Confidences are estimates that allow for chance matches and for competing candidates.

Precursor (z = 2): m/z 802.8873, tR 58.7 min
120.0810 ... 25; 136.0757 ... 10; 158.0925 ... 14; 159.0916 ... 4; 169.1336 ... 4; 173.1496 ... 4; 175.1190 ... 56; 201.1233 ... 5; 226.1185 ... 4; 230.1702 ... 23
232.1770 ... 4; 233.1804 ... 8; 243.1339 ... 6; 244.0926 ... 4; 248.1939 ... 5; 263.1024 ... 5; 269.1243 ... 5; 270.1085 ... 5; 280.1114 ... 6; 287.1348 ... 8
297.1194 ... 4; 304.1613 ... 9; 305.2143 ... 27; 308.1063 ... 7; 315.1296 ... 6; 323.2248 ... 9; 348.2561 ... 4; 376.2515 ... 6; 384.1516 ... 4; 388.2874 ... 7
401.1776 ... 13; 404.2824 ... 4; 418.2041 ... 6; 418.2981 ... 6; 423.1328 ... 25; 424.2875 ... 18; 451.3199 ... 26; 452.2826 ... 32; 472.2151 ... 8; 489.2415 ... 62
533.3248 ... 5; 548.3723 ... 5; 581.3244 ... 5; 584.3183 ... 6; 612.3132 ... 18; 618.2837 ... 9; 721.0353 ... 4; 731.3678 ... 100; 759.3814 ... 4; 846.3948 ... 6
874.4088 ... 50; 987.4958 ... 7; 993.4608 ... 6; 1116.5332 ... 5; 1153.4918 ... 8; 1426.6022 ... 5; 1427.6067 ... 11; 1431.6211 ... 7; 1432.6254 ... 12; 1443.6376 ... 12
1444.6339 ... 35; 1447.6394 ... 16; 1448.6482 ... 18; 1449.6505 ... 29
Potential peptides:
1) (tmtpro)-FC(cam)FDIEANER (almost certain, 99%)
Error: -1.5 ppm | Matched intensity: 64% | Protein: Oligophrenin-1 (Ophn1, P0CAX5) | Organism: Rattus norvegicus | Measured neutral mass: 1603.760 Da
What each peak is: 175.1190 y1, 304.1613 y2, 418.2041 y3, 489.2415 y4, 618.2837 y5, 731.3678 y6, 846.3948 y7, 993.4608 y8, 1153.4918 y9, 452.2826 b1, 612.3132 b2, 759.3814 b3, 874.4088 b4, 987.4958 b5, 1116.5332 b6, 158.0925 y1-NH3, 287.1348 y2-NH3, 401.1776 y3-NH3, 472.2151 y4-NH3, 424.2875 a1, 584.3183 a2, 243.1339 int(IE), 244.0926 int(NE), 263.1024 int(FD), 280.1114 int(C(cam)F-CO), 297.1194 int(EAN-H2O), 308.1063 int(C(cam)F), 315.1296 int(EAN), 423.1328 int(C(cam)FD), 120.0810 imm. F, 305.2143 tag ion

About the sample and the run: The sample originates from Rattus norvegicus. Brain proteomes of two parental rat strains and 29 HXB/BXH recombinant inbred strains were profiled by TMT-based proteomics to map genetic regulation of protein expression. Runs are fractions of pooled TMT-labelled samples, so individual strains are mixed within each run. The peptides come from proteins digested with trypsin. MS instrument: Orbitrap Fusion | fragmentation: HCD.